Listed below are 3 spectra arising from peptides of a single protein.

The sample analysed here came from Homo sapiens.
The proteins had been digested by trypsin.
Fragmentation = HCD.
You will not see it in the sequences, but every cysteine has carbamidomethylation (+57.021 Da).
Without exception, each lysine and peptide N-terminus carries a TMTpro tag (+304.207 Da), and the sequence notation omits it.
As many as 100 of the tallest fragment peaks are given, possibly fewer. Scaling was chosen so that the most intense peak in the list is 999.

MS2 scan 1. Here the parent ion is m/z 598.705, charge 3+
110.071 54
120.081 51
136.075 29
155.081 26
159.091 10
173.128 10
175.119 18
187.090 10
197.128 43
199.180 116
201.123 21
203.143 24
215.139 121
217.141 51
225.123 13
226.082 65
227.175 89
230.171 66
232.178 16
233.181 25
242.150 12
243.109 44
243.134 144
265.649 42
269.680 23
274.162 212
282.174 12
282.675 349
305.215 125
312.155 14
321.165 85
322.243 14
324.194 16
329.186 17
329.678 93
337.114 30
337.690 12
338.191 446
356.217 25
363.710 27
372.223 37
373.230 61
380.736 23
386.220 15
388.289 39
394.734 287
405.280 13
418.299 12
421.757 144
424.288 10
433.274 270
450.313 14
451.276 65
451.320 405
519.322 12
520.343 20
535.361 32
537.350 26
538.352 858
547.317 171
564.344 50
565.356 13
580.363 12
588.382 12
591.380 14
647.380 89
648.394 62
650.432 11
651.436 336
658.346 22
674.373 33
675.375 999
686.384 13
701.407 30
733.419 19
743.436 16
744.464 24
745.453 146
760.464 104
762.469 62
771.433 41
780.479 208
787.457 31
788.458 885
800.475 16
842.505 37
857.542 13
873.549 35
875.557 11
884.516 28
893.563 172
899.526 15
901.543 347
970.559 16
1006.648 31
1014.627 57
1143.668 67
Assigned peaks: y1 +K (451.320); y2 +S (538.352); y2^2 (269.680); y3 +I (651.436); y4 +E (780.479); y5 +L (893.563); y6 +I (1006.648); b1 +Q (433.274); b2 +N (547.317); b3 +Q (675.375); b4 +L (788.458); b5 +I (901.543); b6 +L (1014.627); b7 +E (1143.668); y2-H2O (520.343); y4-H2O (762.469); y5-H2O (875.557); b3-NH3 (658.346); b4-NH3 (771.433); b5-NH3 (884.516); a1 (405.280); a2 (519.322); a3 (647.380); a4 (760.464); a5 (873.549); internal IS-CO (173.128); internal LI-CO (199.180); internal IS (201.123); internal LE-CO (215.139); internal LE-H2O (225.123); internal LI (227.175); internal QL (242.150); internal NQ (243.109); internal LE (243.134); internal ILE (356.217); intact tag (305.215)
Candidate: QNQLILEISK, 99%

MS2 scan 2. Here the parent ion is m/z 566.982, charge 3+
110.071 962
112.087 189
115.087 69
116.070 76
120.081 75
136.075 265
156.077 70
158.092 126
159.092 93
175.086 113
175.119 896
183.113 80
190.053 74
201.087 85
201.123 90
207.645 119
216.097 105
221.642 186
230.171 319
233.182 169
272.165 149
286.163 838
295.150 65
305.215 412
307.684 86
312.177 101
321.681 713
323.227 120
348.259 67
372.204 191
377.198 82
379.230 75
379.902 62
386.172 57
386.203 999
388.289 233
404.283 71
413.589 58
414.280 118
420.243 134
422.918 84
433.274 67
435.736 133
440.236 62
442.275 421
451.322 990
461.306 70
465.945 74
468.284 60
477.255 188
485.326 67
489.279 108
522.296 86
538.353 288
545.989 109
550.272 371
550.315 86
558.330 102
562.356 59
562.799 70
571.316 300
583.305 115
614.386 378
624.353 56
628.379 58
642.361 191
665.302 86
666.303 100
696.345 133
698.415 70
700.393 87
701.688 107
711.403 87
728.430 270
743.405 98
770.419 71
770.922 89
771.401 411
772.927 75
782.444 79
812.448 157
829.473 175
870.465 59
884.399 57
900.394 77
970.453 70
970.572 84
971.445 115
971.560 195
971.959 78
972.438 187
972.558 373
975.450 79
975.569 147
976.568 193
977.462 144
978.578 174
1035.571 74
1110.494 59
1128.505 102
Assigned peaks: y1 +K (451.322); y2 +Y (614.386); y3 +N (728.430); y4 +T (829.473); b1 +H (442.275); b1^2 (221.642); b2 +E (571.316); b2^2 (286.163); b3 +A (642.361); b3^2 (321.681); b4 +E (771.401); b4^2 (386.203); b5 +V (870.465); b5^2 (435.736); y3-NH3 (711.403); y4-NH3 (812.448); b4-H2O^2 (377.198); b6-H2O^2 (477.255); a1 (414.280); a4 (743.405); internal VT-H2O (183.113); internal EA (201.087); internal VT (201.123); internal TN (216.097); imm. H (110.071); imm. Y (136.075); intact tag (305.215)
Candidate: HEAEVTNYK, 99%

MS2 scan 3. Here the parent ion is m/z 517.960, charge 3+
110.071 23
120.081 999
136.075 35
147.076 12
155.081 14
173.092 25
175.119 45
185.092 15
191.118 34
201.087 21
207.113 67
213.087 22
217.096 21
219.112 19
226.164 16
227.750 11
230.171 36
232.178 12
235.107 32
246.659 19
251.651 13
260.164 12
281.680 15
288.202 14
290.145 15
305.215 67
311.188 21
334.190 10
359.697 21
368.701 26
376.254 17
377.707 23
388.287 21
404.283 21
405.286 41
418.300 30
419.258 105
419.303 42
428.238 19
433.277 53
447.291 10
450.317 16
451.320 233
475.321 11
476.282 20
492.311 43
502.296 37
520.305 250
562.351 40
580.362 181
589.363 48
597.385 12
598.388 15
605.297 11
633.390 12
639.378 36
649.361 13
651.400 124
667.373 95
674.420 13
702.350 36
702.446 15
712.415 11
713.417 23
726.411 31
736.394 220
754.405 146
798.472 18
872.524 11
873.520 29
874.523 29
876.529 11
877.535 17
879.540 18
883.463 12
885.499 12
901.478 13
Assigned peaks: y1 +K (451.320); y1^2 (226.164); y2 +E (580.362); y3 +A (651.400); y4 +F (798.472); y5 +S (885.499); b1 +N (419.258); b2 +T (520.305); b3 +F (667.373); b4 +S (754.405); b5 +F (901.478); y2-H2O (562.351); y2-H2O^2 (281.680); y3-H2O (633.390); b2-H2O (502.296); b3-H2O (649.361); b4-H2O (736.394); b5-H2O (883.463); a2 (492.311); a3 (639.378); a4 (726.411); internal AE-CO (173.092); internal FA-CO (191.118); internal AE (201.087); internal FS-CO (207.113); internal FS-H2O (217.096); internal FA (219.112); internal FS (235.107); imm. F (120.081); intact tag (305.215)
Candidate: NTFSFAEK, 99%

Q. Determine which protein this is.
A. A-kinase anchor protein 9 (AKAP9, Q99996).